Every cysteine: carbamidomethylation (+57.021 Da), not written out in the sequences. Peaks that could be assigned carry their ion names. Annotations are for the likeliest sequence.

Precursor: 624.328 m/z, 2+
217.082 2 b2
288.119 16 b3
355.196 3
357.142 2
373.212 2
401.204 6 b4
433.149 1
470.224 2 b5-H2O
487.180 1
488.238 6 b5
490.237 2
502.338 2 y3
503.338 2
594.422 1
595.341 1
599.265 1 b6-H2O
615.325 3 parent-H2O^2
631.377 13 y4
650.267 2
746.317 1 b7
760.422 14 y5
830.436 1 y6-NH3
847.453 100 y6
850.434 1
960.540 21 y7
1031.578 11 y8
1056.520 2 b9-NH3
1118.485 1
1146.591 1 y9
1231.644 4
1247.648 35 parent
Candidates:
#1 TDAISEEK[+86.0368]LR	0.90
PTMs: hydroxyisobutyrylation on K8
Chemical formula: C52H90N14O21
Share of listed intensity explained: 91%
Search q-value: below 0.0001
Protein match: Small COPII coat GTPase SAR1A (Sar1a, P36536)
Location: 139-148
Taxon: Mus musculus

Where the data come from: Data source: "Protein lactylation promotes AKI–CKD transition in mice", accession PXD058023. The sample originates from Mus musculus. Sample conditions: material: kidney. Peptides were produced with trypsin as the protease. Mass spectrometer used: timsTOF Pro. Where isotope peaks gave a fragment's charge, it was converted to its singly charged m/z.